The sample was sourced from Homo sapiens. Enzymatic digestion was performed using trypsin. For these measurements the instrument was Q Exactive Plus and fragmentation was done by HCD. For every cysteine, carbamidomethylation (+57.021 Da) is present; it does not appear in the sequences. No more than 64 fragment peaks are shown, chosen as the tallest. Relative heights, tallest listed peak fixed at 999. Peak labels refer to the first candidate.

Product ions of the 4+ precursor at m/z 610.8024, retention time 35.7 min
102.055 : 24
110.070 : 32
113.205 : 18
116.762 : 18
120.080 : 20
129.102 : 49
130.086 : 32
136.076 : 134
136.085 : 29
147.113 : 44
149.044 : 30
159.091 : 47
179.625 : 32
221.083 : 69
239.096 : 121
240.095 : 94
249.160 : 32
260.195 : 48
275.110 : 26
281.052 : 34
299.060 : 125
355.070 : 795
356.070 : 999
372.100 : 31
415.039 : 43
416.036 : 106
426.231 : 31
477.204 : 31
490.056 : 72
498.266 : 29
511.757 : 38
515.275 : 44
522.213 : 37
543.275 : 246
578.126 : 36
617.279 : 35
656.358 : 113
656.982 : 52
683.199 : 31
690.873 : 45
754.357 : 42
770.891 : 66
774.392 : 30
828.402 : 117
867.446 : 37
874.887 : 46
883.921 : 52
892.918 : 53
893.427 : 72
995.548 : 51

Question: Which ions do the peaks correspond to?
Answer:
102.06 → Imm-E
129.10 → y1-H2O
130.09 → y1-NH3
136.08 → Imm-Y
147.11 → y1
260.20 → y2
498.27 → y8(2+)
522.21 → b9-NH3(2+)
543.28 → b5
656.36 → b6
656.98 → y17(3+)
690.87 → y12(2+)
754.36 → y6
770.89 → y13(2+)
828.40 → y14(2+)
867.45 → y7
883.92 → y15-H2O(2+)
892.92 → y15(2+)
893.43 → y15(2+) M+1
995.55 → y8

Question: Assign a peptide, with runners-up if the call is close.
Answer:
  KLDDAIEDCTNAVKLDDTYIK (prob. 99%)